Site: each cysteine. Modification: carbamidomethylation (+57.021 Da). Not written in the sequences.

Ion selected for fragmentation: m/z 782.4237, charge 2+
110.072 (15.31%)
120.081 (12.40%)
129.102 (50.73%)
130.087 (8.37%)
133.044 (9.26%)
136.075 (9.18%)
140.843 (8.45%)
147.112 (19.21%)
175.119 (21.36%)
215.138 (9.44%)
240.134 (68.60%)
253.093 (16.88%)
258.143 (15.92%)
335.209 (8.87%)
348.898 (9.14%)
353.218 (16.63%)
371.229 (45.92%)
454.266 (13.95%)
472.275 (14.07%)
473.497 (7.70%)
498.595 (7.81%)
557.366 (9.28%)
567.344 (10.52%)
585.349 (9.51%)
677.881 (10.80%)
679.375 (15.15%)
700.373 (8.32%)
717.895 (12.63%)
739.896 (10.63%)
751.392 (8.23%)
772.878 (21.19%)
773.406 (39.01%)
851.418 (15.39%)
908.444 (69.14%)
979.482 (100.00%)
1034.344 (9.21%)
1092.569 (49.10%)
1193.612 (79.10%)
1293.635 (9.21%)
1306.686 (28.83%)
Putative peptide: EKITLAGGDEYIVR (high, 99%)
Chemical formula: C69H114N18O23
Bond coverage: 9 of 13
Protein: Ketol-acid reductoisomerase, chloroplastic (Mp_1g12950, A0AAF6APK1)
Protein positions: 97-110
Organism: Marchantia polymorpha
Neutral mass: 1562.833 Da
Stretches of unproven order: G8-D9, E10-V13
Annotated peaks: 175.119 = y1; 679.375 = y5; 851.418 = y7; 908.444 = y8; 979.482 = y9; 1092.569 = y10; 1193.612 = y11; 1306.686 = y12; 717.895 = y13^2; 258.143 = b2; 371.229 = b3; 472.275 = b4; 585.349 = b5; 240.134 = b2-H2O; 353.218 = b3-H2O; 454.266 = b4-H2O; 567.344 = b5-H2O; 557.366 = a5; 773.406 = precursor-H2O^2; 215.138 = IT internal; 136.075 = imm Y

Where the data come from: This one is from Marchantia polymorpha. Conditions of this sample: run type: fraction series; material: thallus with rhizoids; pooled conditions: Tak-1, Tak-2, Mpfer-1, Mpmri-1; extract: strong cation exchange fractionation; fraction: SCX fraction 8. Digestion enzyme: trypsin. The instrument was Q Exactive Plus, and the fragmentation method was HCD.